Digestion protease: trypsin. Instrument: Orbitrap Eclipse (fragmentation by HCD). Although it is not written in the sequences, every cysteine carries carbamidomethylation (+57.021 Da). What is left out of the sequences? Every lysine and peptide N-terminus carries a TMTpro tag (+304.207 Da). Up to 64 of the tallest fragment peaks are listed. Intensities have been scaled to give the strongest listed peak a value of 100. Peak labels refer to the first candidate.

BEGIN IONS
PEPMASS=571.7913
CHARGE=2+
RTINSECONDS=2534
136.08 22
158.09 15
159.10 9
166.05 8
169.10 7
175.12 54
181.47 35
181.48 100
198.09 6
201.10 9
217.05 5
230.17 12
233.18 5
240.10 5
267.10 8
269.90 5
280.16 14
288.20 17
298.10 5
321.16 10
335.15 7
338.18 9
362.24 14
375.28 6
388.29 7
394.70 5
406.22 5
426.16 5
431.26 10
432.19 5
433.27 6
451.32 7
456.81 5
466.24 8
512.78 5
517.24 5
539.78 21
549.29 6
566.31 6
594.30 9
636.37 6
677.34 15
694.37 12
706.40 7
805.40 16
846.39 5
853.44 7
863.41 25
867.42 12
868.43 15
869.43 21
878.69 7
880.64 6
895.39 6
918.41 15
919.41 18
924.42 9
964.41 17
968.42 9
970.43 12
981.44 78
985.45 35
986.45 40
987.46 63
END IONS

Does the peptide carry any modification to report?
The answer is no.

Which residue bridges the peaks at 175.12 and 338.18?
The two peaks differ by 163.06; this matches tyrosine (Y), residue mass 163.06.

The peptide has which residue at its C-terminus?
Arginine, i.e. R.

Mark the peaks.
- 175.12: y1 +R
- 338.18: y2 +Y
- 466.24: y3 +Q
- 594.30: y5 +AG
- 549.29: b2 +ED
- 677.34: b4 +AG
- 805.40: b5 +Q
- 158.09: y1-NH3
- 321.16: y2-NH3
- 136.08: Imm-Y

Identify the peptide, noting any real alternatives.
* EDAGQYR, probability 85%

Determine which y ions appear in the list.
y1, y2, y3 and y5.

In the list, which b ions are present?
b2, b4 and b5.